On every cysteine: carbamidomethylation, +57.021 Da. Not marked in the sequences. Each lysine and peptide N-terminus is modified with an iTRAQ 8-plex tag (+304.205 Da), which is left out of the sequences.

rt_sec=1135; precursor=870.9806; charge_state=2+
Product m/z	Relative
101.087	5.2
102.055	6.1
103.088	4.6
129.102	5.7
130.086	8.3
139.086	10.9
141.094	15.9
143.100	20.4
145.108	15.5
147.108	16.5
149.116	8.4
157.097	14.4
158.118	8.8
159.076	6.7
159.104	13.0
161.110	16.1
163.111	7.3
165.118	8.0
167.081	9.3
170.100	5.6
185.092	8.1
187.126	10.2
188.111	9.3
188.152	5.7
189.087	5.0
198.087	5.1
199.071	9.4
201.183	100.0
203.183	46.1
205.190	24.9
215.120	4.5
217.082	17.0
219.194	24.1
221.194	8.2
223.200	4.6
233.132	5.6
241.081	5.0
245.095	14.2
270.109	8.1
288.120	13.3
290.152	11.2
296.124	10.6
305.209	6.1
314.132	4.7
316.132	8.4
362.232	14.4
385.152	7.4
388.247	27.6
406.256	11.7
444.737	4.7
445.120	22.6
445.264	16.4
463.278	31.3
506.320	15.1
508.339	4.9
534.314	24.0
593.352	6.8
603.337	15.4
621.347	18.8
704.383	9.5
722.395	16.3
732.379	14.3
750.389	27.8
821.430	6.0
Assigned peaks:
| m/z | ion |
|---|---|
| 508.339 | y2+ |
| 406.256 | b1+ |
| 463.278 | b2+ |
| 534.314 | b3+ |
| 621.347 | b4+ |
| 750.389 | b5+ |
| 821.430 | b6+ |
| 445.264 | b2-H2O+ |
| 603.337 | b4-H2O+ |
| 732.379 | b5-H2O+ |
| 506.320 | a3+ |
| 593.352 | a4+ |
| 722.395 | a5+ |
| 270.109 | internal ASE-H2O |
| 288.120 | internal ASE |
| 296.124 | internal PSE-H2O |
| 314.132 | internal PSE |
| 102.055 | Imm-E |
| 305.209 | whole tag |
Ranking:
#1 TGASEAVPSEGK (prob. 0.99)
Elemental formula: C60[13C]14H125N19[15N]2O26
Calculated monoisotopic mass: 1739.9515 Da
Precursor mass error: -2.8 ppm
Explained intensity: 30%
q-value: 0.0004
From protein: Chromogranin-A (Chga, P10354)
Location: 295-306
Measured neutral mass: 1739.947 Da
Order not shown by the fragments: V7-E10, G11-K12

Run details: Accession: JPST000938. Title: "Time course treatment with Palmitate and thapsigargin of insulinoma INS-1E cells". The sample originates from Rattus rattus. Experimental condition: material: INS-1E insulinoma cells; strain: INS-1E. Proteolysis: trypsin. Fragmentation by HCD; spectra measured on LTQ Orbitrap Velos.